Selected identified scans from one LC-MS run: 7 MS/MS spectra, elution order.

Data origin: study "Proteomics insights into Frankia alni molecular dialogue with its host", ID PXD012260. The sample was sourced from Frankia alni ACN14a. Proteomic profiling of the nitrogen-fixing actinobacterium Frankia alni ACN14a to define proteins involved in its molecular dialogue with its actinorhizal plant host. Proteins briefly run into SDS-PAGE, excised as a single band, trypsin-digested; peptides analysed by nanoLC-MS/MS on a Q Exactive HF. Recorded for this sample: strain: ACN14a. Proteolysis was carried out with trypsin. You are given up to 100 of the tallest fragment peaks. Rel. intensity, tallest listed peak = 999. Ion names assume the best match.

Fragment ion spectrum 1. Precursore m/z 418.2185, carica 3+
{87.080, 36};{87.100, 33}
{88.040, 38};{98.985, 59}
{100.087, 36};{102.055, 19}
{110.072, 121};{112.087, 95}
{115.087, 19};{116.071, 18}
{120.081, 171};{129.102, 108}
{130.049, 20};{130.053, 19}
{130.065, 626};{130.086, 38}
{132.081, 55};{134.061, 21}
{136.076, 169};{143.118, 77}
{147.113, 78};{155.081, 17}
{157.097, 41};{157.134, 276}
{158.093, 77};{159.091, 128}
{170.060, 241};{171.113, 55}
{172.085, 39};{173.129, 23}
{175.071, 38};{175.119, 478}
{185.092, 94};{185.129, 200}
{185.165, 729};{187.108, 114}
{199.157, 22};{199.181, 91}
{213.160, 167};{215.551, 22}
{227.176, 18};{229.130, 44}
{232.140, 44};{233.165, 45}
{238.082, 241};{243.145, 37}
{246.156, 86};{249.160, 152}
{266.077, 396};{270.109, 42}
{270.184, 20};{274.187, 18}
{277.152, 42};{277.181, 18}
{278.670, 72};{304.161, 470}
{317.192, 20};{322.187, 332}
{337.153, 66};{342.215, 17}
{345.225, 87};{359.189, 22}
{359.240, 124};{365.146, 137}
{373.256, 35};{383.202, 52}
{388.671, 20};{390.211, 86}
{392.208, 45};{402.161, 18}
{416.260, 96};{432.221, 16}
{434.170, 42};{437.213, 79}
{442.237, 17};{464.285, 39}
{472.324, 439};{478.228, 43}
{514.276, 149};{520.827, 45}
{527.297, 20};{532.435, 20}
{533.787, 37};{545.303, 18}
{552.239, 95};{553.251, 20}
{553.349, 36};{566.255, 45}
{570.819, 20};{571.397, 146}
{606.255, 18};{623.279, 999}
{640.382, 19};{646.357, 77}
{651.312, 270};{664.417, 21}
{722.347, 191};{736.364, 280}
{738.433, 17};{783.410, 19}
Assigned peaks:
* 88.04 = Imm-D
* 110.07 = Imm-H
* 112.09 = Imm-R-NH3
* 158.09 = y1-NH3+
* 159.09 = Imm-W
* 175.12 = y1+
* 229.13 = y2-NH3+
* 246.16 = y2+
* 317.19 = y3+
* 383.20 = y7-H2O++
* 392.21 = y7++
* 432.22 = y4+
* 527.30 = y5-H2O+
* 533.79 = y10++
* 545.30 = y5+
* 646.36 = y6+
* 783.41 = y7+
Peptide matches:
#1 WPSVHTLDAAR (0.90)
Molecular formula: C56H85N17O16 | Calculated monoisotopic mass: 1251.6360 Da | Precursor mass error: -1.9 ppm | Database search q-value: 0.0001 | Neutral mass: 1251.634 Da
Looks chimeric with: VLGFDER, 2+, precursor 418.22. Ions: b2+ 213.16, b3+ 270.18, y2+ 304.16, y4+ 566.26, y5+ 623.28, y6+ 736.36

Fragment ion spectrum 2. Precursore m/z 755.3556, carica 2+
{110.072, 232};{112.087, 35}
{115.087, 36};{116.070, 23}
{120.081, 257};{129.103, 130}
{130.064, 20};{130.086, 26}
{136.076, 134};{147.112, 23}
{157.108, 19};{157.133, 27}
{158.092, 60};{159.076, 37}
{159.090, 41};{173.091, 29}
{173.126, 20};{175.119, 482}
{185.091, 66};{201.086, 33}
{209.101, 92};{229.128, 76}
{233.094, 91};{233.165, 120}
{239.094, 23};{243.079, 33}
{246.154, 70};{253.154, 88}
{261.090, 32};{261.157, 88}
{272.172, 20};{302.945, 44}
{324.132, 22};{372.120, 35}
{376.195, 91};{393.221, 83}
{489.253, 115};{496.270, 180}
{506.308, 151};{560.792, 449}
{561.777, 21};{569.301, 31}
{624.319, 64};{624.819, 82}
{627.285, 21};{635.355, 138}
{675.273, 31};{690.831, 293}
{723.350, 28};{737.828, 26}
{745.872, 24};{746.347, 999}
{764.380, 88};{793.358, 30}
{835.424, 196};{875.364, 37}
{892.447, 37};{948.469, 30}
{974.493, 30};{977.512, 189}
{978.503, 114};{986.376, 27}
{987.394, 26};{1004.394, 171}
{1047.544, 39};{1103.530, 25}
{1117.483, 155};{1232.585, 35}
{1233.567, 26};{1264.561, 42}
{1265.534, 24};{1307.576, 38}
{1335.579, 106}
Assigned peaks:
* 112.09 = Imm-R-NH3
* 120.08 = Imm-F
* 157.11 = y1-H2O+
* 158.09 = y1-NH3+
* 173.09 = internal AE-CO
* 175.12 = y1+
* 201.09 = internal AE
* 229.13 = y2-NH3+
* 233.09 = a2+
* 233.17 = internal IF-CO
* 243.08 = b2-H2O+
* 246.15 = y2+
* 261.09 = b2+
* 261.16 = internal IF
* 372.12 = b3-H2O+
* 376.20 = y3-NH3+
* 393.22 = y3+
* 496.27 = y8++
* 506.31 = y4+
* 560.79 = y9++
* 635.36 = y5+
* 675.27 = b5+
* 690.83 = y11++
* 746.35 = prec-H2O++
* 764.38 = y6+
* 835.42 = y7+
* 875.36 = b7+
* 974.49 = y8-NH3+
* 986.38 = b8-H2O+
* 1004.39 = b8+
* 1103.53 = y9-NH3+
* 1117.48 = b9+
* 1232.59 = y10-NH3+
* 1264.56 = b10+
* 1335.58 = b11+
Peptide matches:
#1 EMEERAEEIFAR (0.99)
Molecular formula: C63H100N18O23S | Calculated monoisotopic mass: 1508.6929 Da | Precursor mass error: +2.5 ppm | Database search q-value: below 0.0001 | Neutral mass: 1508.697 Da

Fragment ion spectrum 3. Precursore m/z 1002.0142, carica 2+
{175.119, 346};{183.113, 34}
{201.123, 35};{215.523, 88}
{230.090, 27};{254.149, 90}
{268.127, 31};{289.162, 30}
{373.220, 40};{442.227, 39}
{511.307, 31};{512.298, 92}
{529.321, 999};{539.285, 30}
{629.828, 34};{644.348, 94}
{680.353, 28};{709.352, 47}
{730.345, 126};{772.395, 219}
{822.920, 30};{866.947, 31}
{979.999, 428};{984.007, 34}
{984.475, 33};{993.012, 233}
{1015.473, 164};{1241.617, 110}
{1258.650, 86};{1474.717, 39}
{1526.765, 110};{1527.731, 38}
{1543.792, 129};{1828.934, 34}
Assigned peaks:
* 175.12 = y1+
* 183.11 = b2-H2O+
* 201.12 = b2+
* 254.15 = b3-H2O+
* 442.23 = b5-H2O+
* 511.31 = y4-H2O+
* 512.30 = y4-NH3+
* 529.32 = y4+
* 539.29 = b6-H2O+
* 629.83 = y11++
* 644.35 = y5+
* 680.35 = y12++
* 772.40 = y14++
* 822.92 = y15++
* 993.01 = prec-H2O++
* 1241.62 = y11-NH3+
* 1258.65 = y11+
* 1474.72 = b15+
* 1526.77 = y14-NH3+
* 1543.79 = y14+
Peptide matches:
#1 VTASTPSTPVAAFEDPTRR (0.90)
Molecular formula: C86H139N25O30 | Calculated monoisotopic mass: 2002.0120 Da | Precursor mass error: +0.9 ppm | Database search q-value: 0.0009 | Neutral mass: 2002.014 Da

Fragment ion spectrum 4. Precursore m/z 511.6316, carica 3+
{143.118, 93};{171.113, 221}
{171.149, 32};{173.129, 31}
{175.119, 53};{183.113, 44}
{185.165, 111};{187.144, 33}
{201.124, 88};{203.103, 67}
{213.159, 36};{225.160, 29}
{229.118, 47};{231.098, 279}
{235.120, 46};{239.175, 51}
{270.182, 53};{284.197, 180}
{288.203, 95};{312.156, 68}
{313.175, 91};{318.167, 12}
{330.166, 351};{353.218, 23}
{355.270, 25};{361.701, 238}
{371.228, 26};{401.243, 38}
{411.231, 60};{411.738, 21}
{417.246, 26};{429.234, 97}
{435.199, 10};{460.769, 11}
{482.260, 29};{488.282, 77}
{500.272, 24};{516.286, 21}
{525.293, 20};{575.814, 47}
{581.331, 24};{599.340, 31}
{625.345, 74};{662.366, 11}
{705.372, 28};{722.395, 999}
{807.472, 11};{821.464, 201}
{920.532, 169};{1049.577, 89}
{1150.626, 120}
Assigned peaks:
* 143.12 = a2+
* 171.11 = b2+
* 173.13 = internal VT-CO
* 175.12 = y1+
* 183.11 = internal VT-H2O
* 185.17 = internal LV-CO
* 201.12 = internal VT
* 203.10 = internal TE-CO
* 213.16 = internal LV
* 229.12 = internal EV
* 231.10 = internal TE
* 235.12 = internal PH
* 270.18 = internal GLV
* 284.20 = b3+
* 288.20 = y2+
* 312.16 = internal VTE-H2O
* 313.18 = y5++
* 330.17 = internal VTE
* 361.70 = y6++
* 371.23 = internal GLVT
* 411.23 = y7++
* 417.25 = y3+
* 429.23 = internal VTEV
* 435.20 = internal PHAE
* 460.77 = y8++
* 488.28 = y4+
* 516.29 = y9-H2O++
* 525.29 = y9++
* 575.81 = y10++
* 625.35 = y5+
* 705.37 = y6-NH3+
* 722.40 = y6+
* 821.46 = y7+
* 920.53 = y8+
* 1049.58 = y9+
* 1150.63 = y10+
Peptide matches:
#1 IGLVTEVVPHAELR (0.99)
Molecular formula: C69H117N19O20 | Calculated monoisotopic mass: 1531.8722 Da | Precursor mass error: +0.5 ppm | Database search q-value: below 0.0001 | Neutral mass: 1531.873 Da

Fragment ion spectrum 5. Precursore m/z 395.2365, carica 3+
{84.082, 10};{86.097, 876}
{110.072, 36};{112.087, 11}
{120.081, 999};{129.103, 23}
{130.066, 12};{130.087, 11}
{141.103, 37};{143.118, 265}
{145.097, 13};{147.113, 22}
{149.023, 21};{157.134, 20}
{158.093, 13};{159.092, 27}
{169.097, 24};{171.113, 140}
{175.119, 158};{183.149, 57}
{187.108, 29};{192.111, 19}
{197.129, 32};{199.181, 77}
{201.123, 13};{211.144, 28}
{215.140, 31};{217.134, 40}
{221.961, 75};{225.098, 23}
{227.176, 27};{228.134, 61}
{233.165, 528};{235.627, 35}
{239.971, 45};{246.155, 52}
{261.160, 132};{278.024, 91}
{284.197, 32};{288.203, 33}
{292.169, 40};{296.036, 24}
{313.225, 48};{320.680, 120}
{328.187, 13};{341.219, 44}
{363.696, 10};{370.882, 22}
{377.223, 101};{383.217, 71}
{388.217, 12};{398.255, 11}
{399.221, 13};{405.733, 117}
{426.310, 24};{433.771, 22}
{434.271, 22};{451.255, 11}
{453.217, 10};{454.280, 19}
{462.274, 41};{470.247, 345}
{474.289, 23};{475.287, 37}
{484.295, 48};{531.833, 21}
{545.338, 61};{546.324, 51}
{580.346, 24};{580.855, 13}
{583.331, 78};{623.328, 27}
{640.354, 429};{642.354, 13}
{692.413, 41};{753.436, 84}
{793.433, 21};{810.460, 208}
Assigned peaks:
* 86.10 = Imm-L/I
* 110.07 = Imm-H
* 112.09 = Imm-R-NH3
* 120.08 = Imm-F
* 143.12 = internal LG-CO
* 158.09 = y1-NH3+
* 171.11 = internal LG
* 175.12 = y1+
* 192.11 = y3++
* 199.18 = internal LL-CO
* 201.12 = internal IS
* 225.10 = internal SH
* 227.18 = internal LL
* 228.13 = internal GLG
* 233.17 = a2+
* 235.63 = y4++
* 246.16 = y2+
* 261.16 = b2+
* 284.20 = internal LLG
* 292.17 = y5++
* 320.68 = y6++
* 341.22 = internal LGLG
* 377.22 = y7++
* 383.22 = y3+
* 405.73 = y8++
* 453.22 = y4-NH3+
* 462.27 = y9++
* 470.25 = y4+
* 583.33 = y5+
* 623.33 = y6-NH3+
* 640.35 = y6+
* 753.44 = y7+
* 793.43 = y8-NH3+
* 810.46 = y8+
Peptide matches:
#1 FLLGLGISHAR (0.99)
Molecular formula: C55H90N16O13 | Calculated monoisotopic mass: 1182.6873 Da | Precursor mass error: +0.3 ppm | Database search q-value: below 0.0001 | Neutral mass: 1182.688 Da

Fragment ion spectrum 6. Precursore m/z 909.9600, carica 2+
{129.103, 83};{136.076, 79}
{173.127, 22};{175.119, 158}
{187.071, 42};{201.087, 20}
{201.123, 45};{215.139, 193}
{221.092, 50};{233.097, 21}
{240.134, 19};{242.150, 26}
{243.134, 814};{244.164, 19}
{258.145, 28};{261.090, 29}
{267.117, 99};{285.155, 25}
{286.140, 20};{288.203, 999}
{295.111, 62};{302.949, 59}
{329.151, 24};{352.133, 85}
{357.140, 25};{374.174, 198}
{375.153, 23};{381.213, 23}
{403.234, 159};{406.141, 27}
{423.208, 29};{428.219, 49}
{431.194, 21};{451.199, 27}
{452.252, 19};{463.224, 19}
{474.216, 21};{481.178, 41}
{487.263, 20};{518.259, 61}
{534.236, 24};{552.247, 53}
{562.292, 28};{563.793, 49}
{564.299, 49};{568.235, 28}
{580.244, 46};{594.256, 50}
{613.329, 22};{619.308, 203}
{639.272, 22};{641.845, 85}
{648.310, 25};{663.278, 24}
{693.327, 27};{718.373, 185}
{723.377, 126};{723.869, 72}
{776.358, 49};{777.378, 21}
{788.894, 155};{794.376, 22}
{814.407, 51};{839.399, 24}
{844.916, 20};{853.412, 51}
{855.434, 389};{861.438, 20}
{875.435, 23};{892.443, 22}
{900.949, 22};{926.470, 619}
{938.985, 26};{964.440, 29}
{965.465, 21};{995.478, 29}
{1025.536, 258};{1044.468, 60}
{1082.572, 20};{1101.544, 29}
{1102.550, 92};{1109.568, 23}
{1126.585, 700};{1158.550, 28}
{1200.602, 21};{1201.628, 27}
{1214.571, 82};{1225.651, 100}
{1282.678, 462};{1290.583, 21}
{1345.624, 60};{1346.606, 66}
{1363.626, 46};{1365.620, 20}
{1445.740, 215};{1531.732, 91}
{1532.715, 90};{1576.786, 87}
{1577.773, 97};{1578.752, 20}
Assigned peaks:
* 136.08 = Imm-Y
* 173.13 = internal VT-CO
* 175.12 = y1+
* 201.12 = internal VT
* 215.14 = a2+
* 221.09 = internal YG
* 233.10 = internal EM-CO
* 240.13 = internal GVT-H2O
* 243.13 = b2+
* 258.15 = internal GVT
* 261.09 = internal EM
* 267.12 = internal MY-CO
* 288.20 = y2+
* 295.11 = internal MY
* 352.13 = internal MYG
* 374.17 = b3+
* 403.23 = y3+
* 451.20 = internal MYGV
* 481.18 = internal EMYG
* 518.26 = y4+
* 563.79 = y10++
* 564.30 = y10++ isotope
* 594.26 = b5+
* 613.33 = y11++
* 619.31 = y5+
* 641.85 = y12++
* 693.33 = b6+
* 718.37 = y6+
* 723.38 = y13++
* 776.36 = b7-H2O+
* 788.89 = y14++
* 794.38 = b7+
* 844.92 = y15-NH3++
* 853.41 = y15++
* 855.43 = y7+
* 875.44 = b8-H2O+
* 900.95 = prec-H2O++
* 926.47 = y8+
* 1025.54 = y9+
* 1101.54 = b10+
* 1109.57 = y10-NH3+
* 1126.59 = y10+
* 1200.60 = b11+
* 1225.65 = y11+
* 1282.68 = y12+
* 1445.74 = y13+
* 1531.73 = b14+
* 1576.79 = y14+
Peptide matches:
#1 IEMYGVTVAHVTDDLR (0.99)
Molecular formula: C79H127N21O26S | Calculated monoisotopic mass: 1817.8982 Da | Precursor mass error: +4.0 ppm | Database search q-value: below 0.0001 | Neutral mass: 1817.905 Da

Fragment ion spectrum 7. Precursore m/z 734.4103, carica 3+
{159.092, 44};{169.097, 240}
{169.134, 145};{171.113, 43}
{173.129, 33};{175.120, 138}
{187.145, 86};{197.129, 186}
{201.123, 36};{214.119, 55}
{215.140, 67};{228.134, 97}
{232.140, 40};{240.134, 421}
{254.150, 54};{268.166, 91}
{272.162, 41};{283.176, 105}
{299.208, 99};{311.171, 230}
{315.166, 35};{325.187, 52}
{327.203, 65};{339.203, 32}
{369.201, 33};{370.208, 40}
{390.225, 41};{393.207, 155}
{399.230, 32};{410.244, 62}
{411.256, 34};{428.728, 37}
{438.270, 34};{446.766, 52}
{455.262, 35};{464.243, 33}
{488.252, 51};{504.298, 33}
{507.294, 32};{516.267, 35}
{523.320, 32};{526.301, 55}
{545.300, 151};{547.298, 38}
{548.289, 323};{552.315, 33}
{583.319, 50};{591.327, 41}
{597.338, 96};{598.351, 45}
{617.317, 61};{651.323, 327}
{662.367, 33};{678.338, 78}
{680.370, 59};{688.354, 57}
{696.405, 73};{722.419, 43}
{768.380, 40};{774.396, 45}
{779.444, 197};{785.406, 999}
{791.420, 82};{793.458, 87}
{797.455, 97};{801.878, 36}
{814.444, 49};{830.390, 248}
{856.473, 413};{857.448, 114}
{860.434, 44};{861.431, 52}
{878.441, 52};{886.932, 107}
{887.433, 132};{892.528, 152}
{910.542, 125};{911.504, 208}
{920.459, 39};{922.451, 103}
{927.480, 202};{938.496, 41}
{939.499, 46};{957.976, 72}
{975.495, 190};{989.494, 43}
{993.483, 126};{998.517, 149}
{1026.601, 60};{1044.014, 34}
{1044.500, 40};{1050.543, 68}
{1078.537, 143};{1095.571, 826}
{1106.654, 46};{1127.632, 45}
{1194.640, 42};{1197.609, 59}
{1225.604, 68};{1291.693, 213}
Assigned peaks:
* 169.10 = internal PA
* 169.13 = internal PV-CO
* 171.11 = b2+
* 173.13 = internal VT-CO
* 175.12 = y1+
* 187.15 = internal TL-CO
* 197.13 = internal PV
* 201.12 = internal VT
* 214.12 = internal GGV
* 215.14 = internal TL
* 228.13 = b3+
* 232.14 = y2+
* 240.13 = internal PAA
* 254.15 = internal AVT-H2O
* 268.17 = internal VPA
* 272.16 = internal AVT
* 299.21 = a4+
* 311.17 = internal PAAA
* 327.20 = b4+
* 339.20 = internal VPAA
* 369.20 = y3+
* 370.21 = internal VQAA
* 393.21 = y7++
* 428.73 = y8++
* 455.26 = b5+
* 464.24 = y9++
* 507.29 = internal PVPAAA
* 516.27 = y4+
* 526.30 = b6+
* 548.29 = y11++
* 597.34 = b7+
* 617.32 = y5+
* 688.35 = y6+
* 696.41 = b8+
* 768.38 = y7-NH3+
* 779.44 = b9-H2O+
* 785.41 = y7+
* 797.46 = b9+
* 892.53 = b10-H2O+
* 910.54 = b10+
* 927.48 = y9+
* 998.52 = y10+
* 1078.54 = y11-NH3+
* 1095.57 = y11+
* 1106.65 = b12+
* 1194.64 = y12+
* 1291.69 = y13+
Peptide matches:
#1 LGGVQAAVTLPVPAAAPATFHGR (0.99)
Molecular formula: C100H161N29O27 | Calculated monoisotopic mass: 2200.2117 Da | Precursor mass error: -1.2 ppm | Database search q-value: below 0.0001 | Neutral mass: 2200.209 Da